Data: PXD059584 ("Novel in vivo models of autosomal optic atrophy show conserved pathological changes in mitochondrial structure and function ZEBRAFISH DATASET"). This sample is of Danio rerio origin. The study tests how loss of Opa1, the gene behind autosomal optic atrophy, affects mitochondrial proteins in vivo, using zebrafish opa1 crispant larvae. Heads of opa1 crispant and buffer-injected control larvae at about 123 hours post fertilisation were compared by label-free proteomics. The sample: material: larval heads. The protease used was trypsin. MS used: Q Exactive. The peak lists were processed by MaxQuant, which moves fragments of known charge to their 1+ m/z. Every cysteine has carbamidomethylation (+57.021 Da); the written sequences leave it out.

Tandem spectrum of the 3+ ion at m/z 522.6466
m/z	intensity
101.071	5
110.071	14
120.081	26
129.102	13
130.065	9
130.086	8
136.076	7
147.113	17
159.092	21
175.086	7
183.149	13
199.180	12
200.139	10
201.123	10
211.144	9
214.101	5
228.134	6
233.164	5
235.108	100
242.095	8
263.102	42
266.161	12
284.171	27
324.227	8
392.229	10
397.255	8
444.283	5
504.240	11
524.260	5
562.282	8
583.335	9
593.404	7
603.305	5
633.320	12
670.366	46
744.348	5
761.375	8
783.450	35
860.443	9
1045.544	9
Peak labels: 147.11 = y1 +K, 562.28 = y5, 633.32 = y6 +A, 761.38 = y7 +Q, 860.44 = y8 +V, 593.40 = b6, 129.10 = y1-H2O, 130.09 = y1-NH3, 744.35 = y7-NH3, 583.34 = y11-H2O 2+, 199.18 = a2, 101.07 = imm. Q
Proposed sequence: LLGVPIIVQASQAEK 90%
Elemental formula: C71H124N18O21
Explained intensity: 19%
Taxon: Danio rerio